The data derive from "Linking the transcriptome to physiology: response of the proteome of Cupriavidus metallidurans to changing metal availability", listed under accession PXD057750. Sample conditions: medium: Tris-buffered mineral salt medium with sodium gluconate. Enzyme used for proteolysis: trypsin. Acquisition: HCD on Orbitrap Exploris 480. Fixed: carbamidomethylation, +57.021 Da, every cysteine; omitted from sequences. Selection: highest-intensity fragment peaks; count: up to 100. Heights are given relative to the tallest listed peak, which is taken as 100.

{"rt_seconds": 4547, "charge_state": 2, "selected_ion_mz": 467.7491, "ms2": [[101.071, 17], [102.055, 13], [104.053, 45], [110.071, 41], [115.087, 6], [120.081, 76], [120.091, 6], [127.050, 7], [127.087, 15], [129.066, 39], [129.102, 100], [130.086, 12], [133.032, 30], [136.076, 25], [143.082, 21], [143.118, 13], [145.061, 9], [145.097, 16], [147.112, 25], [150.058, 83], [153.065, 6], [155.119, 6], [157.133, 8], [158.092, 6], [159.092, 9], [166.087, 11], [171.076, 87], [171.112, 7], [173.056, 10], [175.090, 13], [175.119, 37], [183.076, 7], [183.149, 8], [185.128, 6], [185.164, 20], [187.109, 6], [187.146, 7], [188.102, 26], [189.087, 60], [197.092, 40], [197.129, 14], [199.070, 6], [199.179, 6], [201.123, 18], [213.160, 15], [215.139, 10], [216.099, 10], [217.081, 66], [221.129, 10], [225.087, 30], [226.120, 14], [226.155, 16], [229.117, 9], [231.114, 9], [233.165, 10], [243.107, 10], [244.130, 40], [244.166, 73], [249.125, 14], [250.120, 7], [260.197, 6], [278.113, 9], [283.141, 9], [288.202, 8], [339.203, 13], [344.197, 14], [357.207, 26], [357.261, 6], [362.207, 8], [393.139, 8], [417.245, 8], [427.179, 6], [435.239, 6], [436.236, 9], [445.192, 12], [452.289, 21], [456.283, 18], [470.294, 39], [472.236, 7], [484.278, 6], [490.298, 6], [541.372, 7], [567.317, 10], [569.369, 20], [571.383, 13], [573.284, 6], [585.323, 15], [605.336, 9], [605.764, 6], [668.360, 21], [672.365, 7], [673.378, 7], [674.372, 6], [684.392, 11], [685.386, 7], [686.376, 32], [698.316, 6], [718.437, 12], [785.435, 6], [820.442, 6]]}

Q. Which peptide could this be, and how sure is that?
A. {"TDLDKLVM": "high, 99%"}

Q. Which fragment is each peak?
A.
  104.053 immonium M
  150.058 y(1)
  189.087 a(2)
  199.070 b(2)-H2O
  217.081 b(2)
  231.114 y(2)-H2O
  249.125 y(2)
  344.197 y(3)-H2O
  362.207 y(3)
  427.179 b(4)-H2O
  445.192 b(4)
  456.283 int DKLV
  470.294 int LDKL
  472.236 int DLDK
  490.298 y(4)
  573.284 b(5)
  605.336 y(5)
  668.360 b(6)-H2O
  686.376 b(6)
  785.435 b(7)

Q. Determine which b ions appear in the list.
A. b2, b4, b5, b6 and b7.